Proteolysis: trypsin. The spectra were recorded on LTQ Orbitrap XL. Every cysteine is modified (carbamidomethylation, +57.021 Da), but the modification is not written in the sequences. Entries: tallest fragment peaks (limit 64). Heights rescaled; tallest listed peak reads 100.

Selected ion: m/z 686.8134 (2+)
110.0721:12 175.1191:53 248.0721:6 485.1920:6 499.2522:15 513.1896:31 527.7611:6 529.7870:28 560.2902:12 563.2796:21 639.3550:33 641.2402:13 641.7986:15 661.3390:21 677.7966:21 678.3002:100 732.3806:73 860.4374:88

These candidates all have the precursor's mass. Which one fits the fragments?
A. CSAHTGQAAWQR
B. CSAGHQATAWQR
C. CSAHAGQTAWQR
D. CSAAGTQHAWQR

B: CSAGHQATAWQR. Series b and y, matched ions: 5 for A, 11 for B, 6 for C and 5 for D.

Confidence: almost certain, 99%
Assignments: {"110.0721": "immonium H", "175.1191": "y1", "248.0721": "b2", "485.1920": "a5", "499.2522": "y8++", "513.1896": "b5", "527.7611": "y9++", "560.2902": "y4", "563.2796": "y10++", "641.2402": "b6", "661.3390": "y5", "677.7966": "precursor-H2O++", "678.3002": "precursor-NH3++", "732.3806": "y6", "860.4374": "y7"}